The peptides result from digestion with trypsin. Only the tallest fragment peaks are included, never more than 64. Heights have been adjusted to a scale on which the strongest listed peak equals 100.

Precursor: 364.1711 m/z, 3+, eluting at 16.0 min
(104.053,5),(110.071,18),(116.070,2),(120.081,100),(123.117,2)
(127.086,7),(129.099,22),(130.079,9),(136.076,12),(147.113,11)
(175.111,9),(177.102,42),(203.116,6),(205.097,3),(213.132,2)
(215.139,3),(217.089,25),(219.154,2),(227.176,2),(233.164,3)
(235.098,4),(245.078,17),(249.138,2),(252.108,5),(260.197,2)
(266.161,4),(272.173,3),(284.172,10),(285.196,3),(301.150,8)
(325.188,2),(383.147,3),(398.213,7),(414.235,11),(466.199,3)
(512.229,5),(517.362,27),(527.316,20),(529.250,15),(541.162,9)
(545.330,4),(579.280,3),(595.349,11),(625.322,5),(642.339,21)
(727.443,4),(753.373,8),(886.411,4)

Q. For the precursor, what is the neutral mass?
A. The calculation (m/z − 1.00728) × 3 returns 1089.491 Da.

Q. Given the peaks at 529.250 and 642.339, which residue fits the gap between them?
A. The two peaks differ by 113.089; this matches leucine or isoleucine (L/I), residue mass 113.084.

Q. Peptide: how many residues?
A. The peptide is 9 residues long.

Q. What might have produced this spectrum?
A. GFDELMNHK (confident)

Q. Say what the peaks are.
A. 147.113 y1; 284.172 y2; 398.213 y3; 529.250 y4; 642.339 y5; 886.411 y7; 205.097 b2; 266.161 y2-H2O; 512.229 y4-NH3; 753.373 y6-H2O; 177.102 a2; 245.078 int(DE); 252.108 int(NH); 383.147 int(MNH); 104.053 Imm-M; 110.071 Imm-H; 120.081 Imm-F